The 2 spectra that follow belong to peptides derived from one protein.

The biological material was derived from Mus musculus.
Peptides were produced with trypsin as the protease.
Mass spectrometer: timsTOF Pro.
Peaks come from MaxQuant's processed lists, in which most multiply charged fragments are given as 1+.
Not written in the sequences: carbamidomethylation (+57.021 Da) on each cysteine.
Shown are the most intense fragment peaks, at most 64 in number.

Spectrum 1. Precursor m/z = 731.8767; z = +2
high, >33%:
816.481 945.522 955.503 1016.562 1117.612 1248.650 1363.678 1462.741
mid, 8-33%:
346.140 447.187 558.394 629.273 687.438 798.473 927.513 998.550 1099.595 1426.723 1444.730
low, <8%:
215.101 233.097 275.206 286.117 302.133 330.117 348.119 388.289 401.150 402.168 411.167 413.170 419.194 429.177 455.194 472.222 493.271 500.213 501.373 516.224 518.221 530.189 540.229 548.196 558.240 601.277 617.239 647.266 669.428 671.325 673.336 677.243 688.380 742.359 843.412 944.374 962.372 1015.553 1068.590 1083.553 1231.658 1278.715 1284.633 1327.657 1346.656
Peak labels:
ion	m/z
y2 +KK	275.206
y3 +L	388.289
y4 +L	501.373
y5 +G	558.394
y6 +E	687.438
y7 +E	816.481
y8 +E	945.522
y9 +A	1016.562
y10 +T	1117.612
y11 +M	1248.650
y12 +N[+0.9840]	1363.678
b2 +VN[+0.9840]	215.101
b3 +M	346.140
b4 +T	447.187
b5 +A	518.221
b6 +E	647.266
b9 +EEG	962.372
y6-H2O	669.428
y7-H2O	798.473
y8-H2O	927.513
y9-H2O	998.550
y10-H2O	1099.595
y12-NH3	1346.656
y12-H2O++	673.336
b4-H2O	429.177
b5-H2O	500.213
b9-H2O	944.374
a4	419.194
p	1462.741
internal TAE	302.133
internal N[+0.9840]MT	348.119
ID: VN[+0.9840]MTAEEEGLLKK
ID confidence: 98%
Alternative assignments: none close

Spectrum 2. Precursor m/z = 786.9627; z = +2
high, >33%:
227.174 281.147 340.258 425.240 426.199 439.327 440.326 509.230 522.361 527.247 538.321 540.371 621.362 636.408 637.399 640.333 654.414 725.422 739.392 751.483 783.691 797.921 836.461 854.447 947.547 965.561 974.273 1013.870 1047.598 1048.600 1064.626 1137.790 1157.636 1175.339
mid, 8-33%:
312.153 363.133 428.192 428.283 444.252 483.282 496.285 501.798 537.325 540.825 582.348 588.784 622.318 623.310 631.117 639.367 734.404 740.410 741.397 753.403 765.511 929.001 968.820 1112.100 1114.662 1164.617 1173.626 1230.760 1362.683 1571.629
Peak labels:
ion	m/z
y2 +YV	281.147
b2 +II	227.174
b3 +I	340.258
b4 +V	439.327
b5 +T	540.371
b6 +N	654.414
b9 +PVD	965.561
b5-H2O	522.361
b6-H2O	636.408
b9-H2O	947.547
internal PVD	312.153
internal PVDI	425.240
internal NPVD	426.199
internal PVDIL	538.321
internal PVDILT	639.367
ID: IIIVTNPVDILTYV
ID confidence: 99%
Alternative assignments: none close

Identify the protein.
L-lactate dehydrogenase C chain (Ldhc, P00342).

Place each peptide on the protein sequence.
IIIVTNPVDILTYV (133-146), VNMTAEEEGLLKK (306-318).

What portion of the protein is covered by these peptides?
Sequence coverage is 8% (27 of 332 residues).